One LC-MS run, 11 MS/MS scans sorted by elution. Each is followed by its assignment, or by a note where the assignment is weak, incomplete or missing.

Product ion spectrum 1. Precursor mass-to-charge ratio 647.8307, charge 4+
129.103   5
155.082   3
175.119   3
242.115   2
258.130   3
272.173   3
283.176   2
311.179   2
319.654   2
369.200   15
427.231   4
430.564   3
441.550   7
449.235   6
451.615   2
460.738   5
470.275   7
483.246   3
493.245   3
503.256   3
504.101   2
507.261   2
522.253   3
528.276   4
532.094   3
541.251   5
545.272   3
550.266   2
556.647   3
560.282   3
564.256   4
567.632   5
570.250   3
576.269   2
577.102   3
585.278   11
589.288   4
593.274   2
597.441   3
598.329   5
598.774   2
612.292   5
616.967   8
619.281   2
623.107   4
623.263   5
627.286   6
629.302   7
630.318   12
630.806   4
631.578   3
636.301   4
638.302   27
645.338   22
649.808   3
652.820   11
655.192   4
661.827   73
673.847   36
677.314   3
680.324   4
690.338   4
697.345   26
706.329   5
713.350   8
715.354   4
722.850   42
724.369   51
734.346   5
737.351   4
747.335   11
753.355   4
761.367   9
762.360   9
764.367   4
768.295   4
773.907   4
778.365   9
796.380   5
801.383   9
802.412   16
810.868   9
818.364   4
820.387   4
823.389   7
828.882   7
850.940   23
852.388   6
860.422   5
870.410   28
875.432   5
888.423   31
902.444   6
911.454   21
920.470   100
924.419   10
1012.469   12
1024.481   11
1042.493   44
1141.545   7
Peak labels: 175.119 -> y1 | 369.200 -> y3 | 541.251 -> y5 | 638.302 -> y6 | 319.654 -> y6++ | 920.470 -> y9 | 460.738 -> y9++ | 645.338 -> y13++ | 430.564 -> y13+++ | 673.847 -> y14++ | 724.369 -> y15++ | 483.246 -> y15+++ | 773.907 -> y16++ | 802.412 -> y17++ | 850.940 -> y18++ | 567.632 -> y18+++ | 155.082 -> b2 | 503.256 -> b6 | 560.282 -> b7 | 801.383 -> b10 | 888.423 -> b11 | 1042.493 -> b13 | 1141.545 -> b14 | 902.444 -> y9-H2O | 715.354 -> y15-H2O++ | 629.302 -> b8-H2O | 870.410 -> b11-H2O | 1024.481 -> b13-H2O | 860.422 -> a11 | 242.115 -> PGS internal | 283.176 -> GKP internal
Best match: GPPGPPGSPGSPGVTGPSGKPGKPGDHGR - confident
Precursor mass error: +1.8 ppm
Bond coverage: 15 of 28
Neutral mass: 2587.294 Da

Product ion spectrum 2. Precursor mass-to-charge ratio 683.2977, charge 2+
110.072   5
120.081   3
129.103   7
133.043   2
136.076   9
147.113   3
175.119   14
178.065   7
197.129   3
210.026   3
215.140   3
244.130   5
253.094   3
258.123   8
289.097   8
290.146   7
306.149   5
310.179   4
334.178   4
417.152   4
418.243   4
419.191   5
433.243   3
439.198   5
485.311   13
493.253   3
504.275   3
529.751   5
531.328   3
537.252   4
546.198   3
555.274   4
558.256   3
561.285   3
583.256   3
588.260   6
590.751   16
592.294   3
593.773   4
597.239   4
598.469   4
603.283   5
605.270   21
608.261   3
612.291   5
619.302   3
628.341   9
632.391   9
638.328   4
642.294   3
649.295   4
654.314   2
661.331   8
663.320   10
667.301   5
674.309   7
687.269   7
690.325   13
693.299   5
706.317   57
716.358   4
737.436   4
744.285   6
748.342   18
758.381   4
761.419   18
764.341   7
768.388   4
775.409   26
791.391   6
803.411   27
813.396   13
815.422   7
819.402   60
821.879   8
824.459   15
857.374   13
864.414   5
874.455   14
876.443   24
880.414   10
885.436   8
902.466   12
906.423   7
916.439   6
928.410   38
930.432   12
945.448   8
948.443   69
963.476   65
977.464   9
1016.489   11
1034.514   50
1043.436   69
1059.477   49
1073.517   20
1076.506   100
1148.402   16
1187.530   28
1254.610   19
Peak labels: 175.119 -> y1 | 290.146 -> y2 | 419.191 -> y3 | 605.270 -> y4 | 706.317 -> y5 | 819.402 -> y6 | 948.443 -> y7 | 1076.506 -> y8 | 289.097 -> b2 | 417.152 -> b3 | 546.198 -> b4 | 930.432 -> y7-H2O | 1059.477 -> y8-NH3 | 529.751 -> y8-H2O++ | 1187.530 -> y9-NH3 | 593.773 -> y9-H2O++ | 928.410 -> b7-H2O | 133.043 -> a1
Best match: C[+57.0215]QQEITWEDR via the M+1 peak - confident
Bond coverage: 8 of 9
Neutral mass: 1364.581 Da (M+1 peak)

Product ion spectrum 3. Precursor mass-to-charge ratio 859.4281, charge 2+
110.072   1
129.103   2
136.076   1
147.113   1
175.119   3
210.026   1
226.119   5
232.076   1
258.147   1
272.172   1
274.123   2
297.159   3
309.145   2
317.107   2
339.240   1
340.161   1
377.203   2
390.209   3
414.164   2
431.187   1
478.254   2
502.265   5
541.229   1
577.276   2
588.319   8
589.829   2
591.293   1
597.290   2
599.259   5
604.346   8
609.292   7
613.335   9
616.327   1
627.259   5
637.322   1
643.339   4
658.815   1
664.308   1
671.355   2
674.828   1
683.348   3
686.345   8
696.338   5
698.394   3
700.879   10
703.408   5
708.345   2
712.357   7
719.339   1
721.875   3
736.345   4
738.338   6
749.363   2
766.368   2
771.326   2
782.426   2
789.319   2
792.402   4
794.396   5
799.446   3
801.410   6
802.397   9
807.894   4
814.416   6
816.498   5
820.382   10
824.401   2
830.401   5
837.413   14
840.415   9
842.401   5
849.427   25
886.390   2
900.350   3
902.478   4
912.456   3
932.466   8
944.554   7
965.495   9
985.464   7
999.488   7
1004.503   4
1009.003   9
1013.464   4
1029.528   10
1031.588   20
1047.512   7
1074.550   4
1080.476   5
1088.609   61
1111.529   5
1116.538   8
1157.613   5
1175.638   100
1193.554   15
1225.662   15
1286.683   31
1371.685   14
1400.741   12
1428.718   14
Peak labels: 147.113 -> y1 | 377.203 -> y3 | 478.254 -> y4 | 609.292 -> y5 | 738.338 -> y6 | 837.413 -> y7 | 965.495 -> y8 | 1175.638 -> y10 | 588.319 -> y10++ | 1400.741 -> y12 | 700.879 -> y12++ | 801.410 -> y14++ | 317.107 -> b3 | 414.164 -> b4 | 129.103 -> y1-H2O | 258.147 -> y2-H2O | 820.382 -> y7-NH3 | 1157.613 -> y10-H2O | 1286.683 -> y11-NH3 | 643.339 -> y11-H2O++ | 792.402 -> y14-H2O++ | 712.357 -> b13-H2O++ | 339.240 -> PLK internal | 340.161 -> NPQ internal | 698.394 -> PLKVEM internal
Best match: DSNPQPLKVEMTTEK via the M+1 peak - confident
Bond coverage: 11 of 14
Neutral mass: 1716.842 Da (M+1 peak)

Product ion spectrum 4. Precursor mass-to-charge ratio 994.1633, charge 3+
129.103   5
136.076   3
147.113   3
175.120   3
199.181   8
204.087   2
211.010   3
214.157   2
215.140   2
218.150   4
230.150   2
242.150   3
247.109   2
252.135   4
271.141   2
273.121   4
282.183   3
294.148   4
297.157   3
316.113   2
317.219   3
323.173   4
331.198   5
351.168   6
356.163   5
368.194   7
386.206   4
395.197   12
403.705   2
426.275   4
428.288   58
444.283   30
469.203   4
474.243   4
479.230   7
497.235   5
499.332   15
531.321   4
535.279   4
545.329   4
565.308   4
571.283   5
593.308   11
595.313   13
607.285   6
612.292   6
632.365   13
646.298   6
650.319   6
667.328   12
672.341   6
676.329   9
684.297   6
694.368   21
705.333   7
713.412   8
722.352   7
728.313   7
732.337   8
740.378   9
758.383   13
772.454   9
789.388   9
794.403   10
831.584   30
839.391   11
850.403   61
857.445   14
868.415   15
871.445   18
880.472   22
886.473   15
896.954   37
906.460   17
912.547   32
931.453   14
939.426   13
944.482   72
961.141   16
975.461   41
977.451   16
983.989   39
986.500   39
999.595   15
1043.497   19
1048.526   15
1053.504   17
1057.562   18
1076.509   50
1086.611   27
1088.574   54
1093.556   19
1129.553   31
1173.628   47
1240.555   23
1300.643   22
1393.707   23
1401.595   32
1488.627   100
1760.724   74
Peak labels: 147.113 -> y1 | 294.148 -> y2 | 395.197 -> y3 | 595.313 -> y5 | 758.383 -> y6 | 857.445 -> y7 | 944.482 -> y8 | 1057.562 -> y9 | 1300.643 -> y11 | 497.235 -> b5 | 868.415 -> b8 | 676.329 -> b12++ | 129.103 -> y1-H2O | 230.150 -> y2-CH4SO | 331.198 -> y3-CH4SO | 351.168 -> b4-H2O | 479.230 -> b5-H2O | 607.285 -> b6-H2O | 368.194 -> b7-H2O++ | 850.403 -> b8-H2O | 1076.509 -> b10-H2O | 667.328 -> b12-H2O++ | 1053.504 -> b19-NH3++ | 271.141 -> AAQ internal | 386.206 -> KEQ internal | 136.076 -> Imm-Y
Best match: EPAAQQKDPEKEQSLENLSVYTVTM[+15.9949]K via the M+1 peak - fairly confident
Bond coverage: 12 of 25
Neutral mass: 2979.468 Da (M+1 peak)

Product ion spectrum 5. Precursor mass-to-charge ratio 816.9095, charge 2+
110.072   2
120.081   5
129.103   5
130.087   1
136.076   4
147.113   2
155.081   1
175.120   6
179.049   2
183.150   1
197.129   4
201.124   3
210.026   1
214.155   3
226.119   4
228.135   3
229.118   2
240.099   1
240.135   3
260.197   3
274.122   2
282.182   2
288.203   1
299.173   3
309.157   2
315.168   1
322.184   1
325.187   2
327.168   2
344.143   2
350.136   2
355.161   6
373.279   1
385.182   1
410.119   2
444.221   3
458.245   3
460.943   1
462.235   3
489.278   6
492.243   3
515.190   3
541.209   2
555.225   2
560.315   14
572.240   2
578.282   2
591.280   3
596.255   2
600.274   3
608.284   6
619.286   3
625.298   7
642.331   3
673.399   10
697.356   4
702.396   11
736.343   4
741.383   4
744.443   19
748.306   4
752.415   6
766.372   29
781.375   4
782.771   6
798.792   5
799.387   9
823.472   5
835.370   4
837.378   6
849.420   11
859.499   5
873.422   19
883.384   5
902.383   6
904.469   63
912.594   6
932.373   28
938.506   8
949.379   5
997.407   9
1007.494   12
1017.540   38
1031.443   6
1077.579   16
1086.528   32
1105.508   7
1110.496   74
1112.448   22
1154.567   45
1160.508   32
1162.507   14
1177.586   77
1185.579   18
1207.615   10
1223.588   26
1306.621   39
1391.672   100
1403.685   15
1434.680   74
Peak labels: 175.120 -> y1 | 288.203 -> y2 | 489.278 -> y5 | 560.315 -> y6 | 673.399 -> y7 | 744.443 -> y8 | 904.469 -> y9 | 1017.540 -> y10 | 1177.586 -> y11 | 1306.621 -> y12 | 1434.680 -> y14 | 766.372 -> y15++ | 197.129 -> b2 | 325.187 -> b4 | 444.221 -> y9-NH3++ | 596.255 -> b6-H2O | 226.119 -> PGA internal | 299.173 -> LAGG internal | 315.168 -> GGSL internal | 355.161 -> PGAE internal | 458.245 -> LC[+57.0215]AL internal | 515.190 -> PGAEC[+57.0215] internal
Best match: VPGAEC[+57.0215]LC[+57.0215]ALAGGSLR via the M+2 peak - confident
Bond coverage: 12 of 15
Neutral mass: 1631.804 Da (M+2 peak)

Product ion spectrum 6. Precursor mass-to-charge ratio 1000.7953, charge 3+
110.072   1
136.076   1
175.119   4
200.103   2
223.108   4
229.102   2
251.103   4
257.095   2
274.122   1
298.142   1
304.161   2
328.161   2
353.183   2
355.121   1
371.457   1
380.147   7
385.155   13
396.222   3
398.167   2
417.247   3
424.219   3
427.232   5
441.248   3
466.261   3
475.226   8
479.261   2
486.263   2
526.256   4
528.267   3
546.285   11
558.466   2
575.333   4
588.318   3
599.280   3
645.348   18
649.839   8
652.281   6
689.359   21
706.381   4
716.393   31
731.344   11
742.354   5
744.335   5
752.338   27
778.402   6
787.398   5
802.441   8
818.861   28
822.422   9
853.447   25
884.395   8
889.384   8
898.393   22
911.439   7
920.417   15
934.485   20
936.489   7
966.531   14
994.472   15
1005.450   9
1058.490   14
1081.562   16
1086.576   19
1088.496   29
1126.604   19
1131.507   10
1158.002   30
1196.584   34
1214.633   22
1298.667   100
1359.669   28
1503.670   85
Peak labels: 175.119 -> y1 | 304.161 -> y2 | 417.247 -> y3 | 546.285 -> y4 | 645.348 -> y5 | 716.393 -> y6 | 853.447 -> y7 | 427.232 -> y7++ | 966.531 -> y8 | 1081.562 -> y9 | 1196.584 -> y10 | 1359.669 -> y11 | 1158.002 -> y20++ | 200.103 -> b3 | 328.161 -> b4 | 441.248 -> b5 | 822.422 -> b8 | 936.489 -> b10 | 424.219 -> b5-NH3 | 994.472 -> p-H2O+++ | 110.072 -> Imm-H | 136.076 -> Imm-Y
Best match: GAAQLLMHGGADETQC[+57.0215]YDDLHAVELER via the M+1 peak - confident
Bond coverage: 17 of 26
Neutral mass: 2999.364 Da (M+1 peak)

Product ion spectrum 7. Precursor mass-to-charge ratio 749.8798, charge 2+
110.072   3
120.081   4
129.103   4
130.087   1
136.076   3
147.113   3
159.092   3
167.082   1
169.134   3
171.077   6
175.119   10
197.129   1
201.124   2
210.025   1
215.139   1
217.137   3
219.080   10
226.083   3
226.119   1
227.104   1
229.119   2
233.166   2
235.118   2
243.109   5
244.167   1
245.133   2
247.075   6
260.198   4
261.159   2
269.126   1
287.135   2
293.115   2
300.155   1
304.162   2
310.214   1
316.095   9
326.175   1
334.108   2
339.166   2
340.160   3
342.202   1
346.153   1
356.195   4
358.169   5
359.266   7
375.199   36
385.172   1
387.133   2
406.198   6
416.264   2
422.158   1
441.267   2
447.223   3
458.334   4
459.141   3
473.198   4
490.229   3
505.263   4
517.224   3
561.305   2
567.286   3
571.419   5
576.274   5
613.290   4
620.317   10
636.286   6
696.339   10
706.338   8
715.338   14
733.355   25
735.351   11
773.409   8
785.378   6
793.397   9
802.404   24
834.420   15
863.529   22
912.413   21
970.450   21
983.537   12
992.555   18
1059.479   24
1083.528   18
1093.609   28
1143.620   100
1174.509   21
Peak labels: 147.113 -> y1 | 260.198 -> y2 | 359.266 -> y3 | 458.334 -> y4 | 571.419 -> y5 | 863.529 -> y7 | 1093.609 -> y9 | 247.075 -> b2 | 334.108 -> b3 | 129.103 -> y1-H2O | 130.087 -> y1-NH3 | 316.095 -> b3-H2O | 387.133 -> b4-H2O | 219.080 -> a2 | 136.076 -> Imm-Y
Best match: DMSATEYELVVLK via the M+1 peak - confident
Bond coverage: 9 of 12
Neutral mass: 1497.745 Da (M+1 peak)

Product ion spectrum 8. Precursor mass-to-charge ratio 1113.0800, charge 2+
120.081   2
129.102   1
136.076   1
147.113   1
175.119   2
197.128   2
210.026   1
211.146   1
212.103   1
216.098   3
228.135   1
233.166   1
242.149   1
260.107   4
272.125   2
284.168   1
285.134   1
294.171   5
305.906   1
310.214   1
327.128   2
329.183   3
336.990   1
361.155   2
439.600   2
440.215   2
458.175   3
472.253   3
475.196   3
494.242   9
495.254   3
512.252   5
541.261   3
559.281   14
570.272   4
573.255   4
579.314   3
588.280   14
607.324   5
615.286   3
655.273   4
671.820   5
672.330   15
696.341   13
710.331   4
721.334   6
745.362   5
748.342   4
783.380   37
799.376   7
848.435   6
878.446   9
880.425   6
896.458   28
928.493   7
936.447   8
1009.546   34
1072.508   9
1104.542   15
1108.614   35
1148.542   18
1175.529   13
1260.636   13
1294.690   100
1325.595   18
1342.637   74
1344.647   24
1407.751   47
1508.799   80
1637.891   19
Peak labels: 147.113 -> y1 | 284.168 -> y2 | 472.253 -> y4 | 559.281 -> y5 | 696.341 -> y6 | 783.380 -> y7 | 896.458 -> y8 | 1009.546 -> y9 | 1108.614 -> y10 | 1294.690 -> y12 | 1407.751 -> y13 | 1508.799 -> y14 | 260.107 -> b2 | 361.155 -> b3 | 475.196 -> b4 | 588.280 -> b5 | 129.102 -> y1-H2O | 878.446 -> y8-H2O | 458.175 -> b4-NH3 | 570.272 -> b5-H2O | 799.376 -> b7-H2O | 216.098 -> TN internal | 228.135 -> NL internal | 242.149 -> LQ internal | 329.183 -> TNL internal
Best match: MQTNLQTLGEVLLSHSSTHK via the M+1 peak - confident
Bond coverage: 16 of 19
Neutral mass: 2224.145 Da (M+1 peak)

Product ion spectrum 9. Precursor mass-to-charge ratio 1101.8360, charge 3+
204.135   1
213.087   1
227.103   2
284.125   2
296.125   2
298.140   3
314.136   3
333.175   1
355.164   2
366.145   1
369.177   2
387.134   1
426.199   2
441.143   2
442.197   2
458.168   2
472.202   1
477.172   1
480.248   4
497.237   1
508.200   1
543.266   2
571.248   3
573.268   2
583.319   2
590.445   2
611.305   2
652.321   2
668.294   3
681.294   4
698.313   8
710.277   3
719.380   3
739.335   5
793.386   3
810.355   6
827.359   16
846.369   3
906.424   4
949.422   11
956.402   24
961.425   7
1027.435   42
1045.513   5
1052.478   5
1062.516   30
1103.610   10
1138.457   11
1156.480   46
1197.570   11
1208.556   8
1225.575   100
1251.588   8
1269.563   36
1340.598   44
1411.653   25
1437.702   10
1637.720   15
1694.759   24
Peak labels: 204.135 -> y2 | 333.175 -> y3 | 480.248 -> y4 | 698.313 -> y5 | 827.359 -> y6 | 956.402 -> y7 | 1027.435 -> y8 | 1156.480 -> y9 | 1269.563 -> y10 | 1340.598 -> y11 | 1411.653 -> y12 | 1637.720 -> y14 | 1694.759 -> y15 | 719.380 -> b6 | 949.422 -> b8 | 1062.516 -> b9 | 1225.575 -> b10 | 681.294 -> y5-NH3 | 1138.457 -> y9-H2O | 810.355 -> y14-H2O++ | 314.136 -> b3-NH3 | 1208.556 -> b10-NH3 | 213.087 -> PD internal | 227.103 -> PE internal | 284.125 -> GPE internal | 298.140 -> PEA internal | 355.164 -> AGPE internal | 366.145 -> W[+31.9898]F internal | 369.177 -> PEAA internal | 442.197 -> PDTAG internal | 472.202 -> QDDL internal | 611.305 -> PEAALE internal
Best match: KSDLFQDDLYPDTAGPEAALEAEEW[+31.9898]FEGK - fairly confident
Precursor mass error: +2.5 ppm
Bond coverage: 17 of 28
Neutral mass: 3302.486 Da

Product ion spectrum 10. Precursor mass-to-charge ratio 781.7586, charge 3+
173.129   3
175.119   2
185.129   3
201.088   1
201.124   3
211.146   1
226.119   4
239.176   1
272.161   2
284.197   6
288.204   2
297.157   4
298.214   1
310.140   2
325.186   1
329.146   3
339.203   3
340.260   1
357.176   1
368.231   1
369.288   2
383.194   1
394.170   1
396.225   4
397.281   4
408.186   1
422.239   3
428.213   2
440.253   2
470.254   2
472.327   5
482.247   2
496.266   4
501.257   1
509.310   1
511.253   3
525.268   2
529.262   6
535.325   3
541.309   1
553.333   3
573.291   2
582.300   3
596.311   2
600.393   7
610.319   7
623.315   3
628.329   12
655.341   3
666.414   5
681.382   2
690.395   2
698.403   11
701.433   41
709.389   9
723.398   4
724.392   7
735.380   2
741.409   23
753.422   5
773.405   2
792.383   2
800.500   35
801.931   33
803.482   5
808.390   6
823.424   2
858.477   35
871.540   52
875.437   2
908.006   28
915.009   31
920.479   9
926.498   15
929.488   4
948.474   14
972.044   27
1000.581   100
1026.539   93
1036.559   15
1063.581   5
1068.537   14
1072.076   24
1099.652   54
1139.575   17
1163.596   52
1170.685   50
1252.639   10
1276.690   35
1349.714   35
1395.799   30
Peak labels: no assignments
Best match: none found
Neutral mass: 2342.254 Da

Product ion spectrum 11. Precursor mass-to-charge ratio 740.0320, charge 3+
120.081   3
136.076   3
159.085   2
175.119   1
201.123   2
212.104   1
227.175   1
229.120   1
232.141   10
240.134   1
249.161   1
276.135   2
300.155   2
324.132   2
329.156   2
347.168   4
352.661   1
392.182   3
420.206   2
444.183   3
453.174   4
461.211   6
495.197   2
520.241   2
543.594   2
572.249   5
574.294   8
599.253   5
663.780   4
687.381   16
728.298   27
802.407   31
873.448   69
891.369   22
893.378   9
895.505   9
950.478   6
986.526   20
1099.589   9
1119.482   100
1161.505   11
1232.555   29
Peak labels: 175.119 -> y1 | 232.141 -> y2 | 347.168 -> y3 | 461.211 -> y4 | 574.294 -> y5 | 687.381 -> y6 | 802.407 -> y7 | 873.448 -> y8 | 986.526 -> y9 | 324.132 -> b3 | 453.174 -> b4 | 728.298 -> b6 | 891.369 -> b7 | 1119.482 -> b9 | 1232.555 -> b10 | 329.156 -> y3-H2O | 444.183 -> y4-NH3 | 201.123 -> LD-CO internal | 227.175 -> LI internal | 229.120 -> LD internal | 276.135 -> FQ internal | 300.155 -> IAD internal | 392.182 -> YLD internal | 520.241 -> QYLD internal | 120.081 -> Imm-F | 136.076 -> Imm-Y
Best match: GHEEFQYLDLIADIINN[+0.9840]GR - confident
Precursor mass error: +1.8 ppm
Bond coverage: 14 of 18
Neutral mass: 2217.074 Da

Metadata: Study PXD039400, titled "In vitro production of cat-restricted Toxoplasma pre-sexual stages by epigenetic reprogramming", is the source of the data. The study covers Homo sapiens and Toxoplasma gondii RH. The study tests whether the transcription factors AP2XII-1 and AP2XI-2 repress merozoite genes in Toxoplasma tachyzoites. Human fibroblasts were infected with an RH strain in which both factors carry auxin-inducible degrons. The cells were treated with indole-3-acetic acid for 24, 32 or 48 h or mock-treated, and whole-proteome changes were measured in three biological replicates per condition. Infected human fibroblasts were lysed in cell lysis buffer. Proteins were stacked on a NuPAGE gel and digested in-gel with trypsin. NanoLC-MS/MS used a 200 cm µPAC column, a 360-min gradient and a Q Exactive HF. Sample details: strain: RH AP2XII-1 mAID / AP2XI-2 mAID; material: infected human foreskin fibroblast cells; genotype: AP2XII-1 and AP2XI-2 conditional double knockdown (auxin-inducible degron); treatment: indole-3-acetic acid (AP2 depletion); time: 48 h; medium: DMEM with 10% fetal bovine serum. The digest was prepared with trypsin. Instrument for these spectra: Q Exactive HF.